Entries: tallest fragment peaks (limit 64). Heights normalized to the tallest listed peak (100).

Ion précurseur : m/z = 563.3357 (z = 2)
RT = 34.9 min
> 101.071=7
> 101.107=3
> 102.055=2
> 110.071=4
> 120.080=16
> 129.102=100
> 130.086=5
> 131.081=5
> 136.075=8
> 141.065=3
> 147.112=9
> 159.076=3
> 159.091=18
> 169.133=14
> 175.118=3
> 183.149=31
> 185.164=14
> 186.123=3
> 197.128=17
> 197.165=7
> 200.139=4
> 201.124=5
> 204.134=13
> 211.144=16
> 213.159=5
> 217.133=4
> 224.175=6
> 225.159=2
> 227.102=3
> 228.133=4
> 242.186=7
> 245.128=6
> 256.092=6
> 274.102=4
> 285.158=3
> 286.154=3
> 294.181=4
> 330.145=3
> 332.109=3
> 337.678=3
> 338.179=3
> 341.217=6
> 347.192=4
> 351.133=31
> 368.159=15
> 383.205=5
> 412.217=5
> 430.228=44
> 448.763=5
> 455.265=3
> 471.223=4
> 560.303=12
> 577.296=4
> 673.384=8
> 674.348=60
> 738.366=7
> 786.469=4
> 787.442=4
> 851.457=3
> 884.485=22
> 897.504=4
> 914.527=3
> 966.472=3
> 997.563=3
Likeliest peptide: KLPIPFPEGK
Reliability: very strong
Monoisotopic mass: 1124.6594 Da; Error: -2.2 ppm; Bonds covered: 7 of 9; Protein match: Serine/threonine-protein kinase VRK2 (VRK2, Q86Y07); Species: Homo sapiens; Precursor neutral mass: 1124.657 Da
Fragment assignments:
101.107: a1
102.055: imm(E)
120.080: imm(F)
129.102: y1-H2O
130.086: y1-NH3
147.112: y1
186.123: y2-H2O
204.134: y2
224.175: b2-H2O
225.159: b2-NH3
242.186: b2
337.678: y6^2+
412.217: y4-H2O
430.228: y4
455.265: int PIPF
471.223: int PFPE
577.296: y5
674.348: y6
884.485: y8
997.563: y9

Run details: Sampled organism(s): Homo sapiens. Sample conditions: run type: fraction series; strain: MHCC97H; material: cells; health: hepatocellular carcinoma; method: Q Exactive, data-dependent LC-MS/MS. For these spectra the fragmentation method was HCD.